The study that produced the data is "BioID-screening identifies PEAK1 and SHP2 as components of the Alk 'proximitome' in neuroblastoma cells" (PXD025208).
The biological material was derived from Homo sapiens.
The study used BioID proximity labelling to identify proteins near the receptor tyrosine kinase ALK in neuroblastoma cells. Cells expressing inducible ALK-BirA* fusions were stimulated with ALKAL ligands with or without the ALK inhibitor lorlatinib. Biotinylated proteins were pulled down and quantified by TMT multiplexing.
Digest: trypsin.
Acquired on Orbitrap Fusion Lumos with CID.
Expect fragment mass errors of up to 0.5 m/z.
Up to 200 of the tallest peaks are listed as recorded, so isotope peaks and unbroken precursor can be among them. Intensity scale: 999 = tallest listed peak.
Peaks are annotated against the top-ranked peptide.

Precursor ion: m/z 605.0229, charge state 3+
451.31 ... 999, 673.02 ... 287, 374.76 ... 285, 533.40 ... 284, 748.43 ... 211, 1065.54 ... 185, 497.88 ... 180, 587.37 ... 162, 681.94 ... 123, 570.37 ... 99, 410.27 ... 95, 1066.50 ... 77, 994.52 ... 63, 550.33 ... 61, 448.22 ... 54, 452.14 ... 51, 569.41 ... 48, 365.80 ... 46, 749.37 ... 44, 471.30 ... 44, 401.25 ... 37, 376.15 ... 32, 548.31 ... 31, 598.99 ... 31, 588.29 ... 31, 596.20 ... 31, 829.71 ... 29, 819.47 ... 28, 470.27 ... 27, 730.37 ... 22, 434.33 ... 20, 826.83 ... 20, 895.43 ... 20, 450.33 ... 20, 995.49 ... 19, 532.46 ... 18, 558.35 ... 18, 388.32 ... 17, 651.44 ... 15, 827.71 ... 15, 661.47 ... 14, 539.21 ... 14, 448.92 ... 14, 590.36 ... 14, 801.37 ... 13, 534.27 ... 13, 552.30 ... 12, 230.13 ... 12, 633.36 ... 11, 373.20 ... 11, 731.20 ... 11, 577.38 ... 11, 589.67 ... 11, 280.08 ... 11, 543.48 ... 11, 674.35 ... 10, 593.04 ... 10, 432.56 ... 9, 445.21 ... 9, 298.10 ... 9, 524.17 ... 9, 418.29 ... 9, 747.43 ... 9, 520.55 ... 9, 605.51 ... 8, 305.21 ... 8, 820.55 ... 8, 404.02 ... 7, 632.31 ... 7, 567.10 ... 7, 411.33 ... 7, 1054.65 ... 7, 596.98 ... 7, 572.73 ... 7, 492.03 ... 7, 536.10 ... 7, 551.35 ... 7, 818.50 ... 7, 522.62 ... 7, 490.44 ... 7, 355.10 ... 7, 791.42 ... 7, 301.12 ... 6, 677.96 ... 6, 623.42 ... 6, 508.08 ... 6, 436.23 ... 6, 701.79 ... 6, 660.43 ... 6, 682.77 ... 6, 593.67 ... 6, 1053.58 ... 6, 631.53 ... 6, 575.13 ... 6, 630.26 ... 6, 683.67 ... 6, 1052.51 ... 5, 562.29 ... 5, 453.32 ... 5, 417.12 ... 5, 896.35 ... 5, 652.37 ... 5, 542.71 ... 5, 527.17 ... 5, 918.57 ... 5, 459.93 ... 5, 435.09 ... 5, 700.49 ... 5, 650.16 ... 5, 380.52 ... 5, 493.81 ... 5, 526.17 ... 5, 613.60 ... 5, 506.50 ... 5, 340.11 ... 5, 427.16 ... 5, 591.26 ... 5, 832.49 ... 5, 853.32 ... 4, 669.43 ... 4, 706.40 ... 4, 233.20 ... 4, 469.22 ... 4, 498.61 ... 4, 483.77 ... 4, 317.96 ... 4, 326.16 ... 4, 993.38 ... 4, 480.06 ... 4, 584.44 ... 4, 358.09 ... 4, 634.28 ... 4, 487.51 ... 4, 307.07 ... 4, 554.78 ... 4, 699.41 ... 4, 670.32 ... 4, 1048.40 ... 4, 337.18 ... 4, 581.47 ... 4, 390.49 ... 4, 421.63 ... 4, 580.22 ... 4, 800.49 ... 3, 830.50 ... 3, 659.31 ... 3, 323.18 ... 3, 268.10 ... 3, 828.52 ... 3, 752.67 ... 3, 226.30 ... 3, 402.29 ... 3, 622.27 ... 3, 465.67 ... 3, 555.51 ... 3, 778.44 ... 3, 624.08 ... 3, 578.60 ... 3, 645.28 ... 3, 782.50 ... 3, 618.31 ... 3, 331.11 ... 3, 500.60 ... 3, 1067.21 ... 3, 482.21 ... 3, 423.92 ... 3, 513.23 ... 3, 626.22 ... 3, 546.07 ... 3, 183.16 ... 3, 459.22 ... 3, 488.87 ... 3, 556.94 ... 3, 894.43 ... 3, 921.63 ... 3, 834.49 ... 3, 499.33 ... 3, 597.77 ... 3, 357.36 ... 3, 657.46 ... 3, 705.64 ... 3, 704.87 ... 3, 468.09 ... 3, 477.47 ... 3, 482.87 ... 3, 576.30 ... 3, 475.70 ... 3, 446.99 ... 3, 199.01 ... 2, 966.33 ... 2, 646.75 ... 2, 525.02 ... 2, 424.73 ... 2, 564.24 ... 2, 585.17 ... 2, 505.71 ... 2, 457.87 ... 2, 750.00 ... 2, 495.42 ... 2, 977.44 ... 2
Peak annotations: y1 +K[+304.2071] at 451.31, y2 +V at 550.33, y4 +PT at 748.43, y5 +A at 819.47, y5^2+ at 410.27, b5^2+ at 448.22, b6 +V at 994.52, b6^2+ at 497.88, b10^2+ at 681.94, y1-NH3 at 434.33, y5-H2O^2+ at 401.25, b10-H2O^2+ at 673.02, y4^2+ or b4^2+ at 374.76, b7 or y7 at 1065.54, precursor-H2O^3+ at 598.99, y1 isotope at 452.14, y2 isotope at 551.35, y4 isotope at 749.37, y5 isotope at 820.55, b6 isotope at 995.49
Assignment: [+304.2071]-MPTNFVAPTVK[+304.2071], probability 0.99
Modifications: a TMTpro tag on the N-terminus and a TMTpro tag on K11
Chemical formula: C71[13C]14H139N15[15N]4O21S
Calculated monoisotopic mass: 1812.0465 Da
Precursor mass error: +0.2 ppm
Bonds covered: 5 of 10
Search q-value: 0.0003
Taxon: Homo sapiens
Measured neutral mass: 1812.047 Da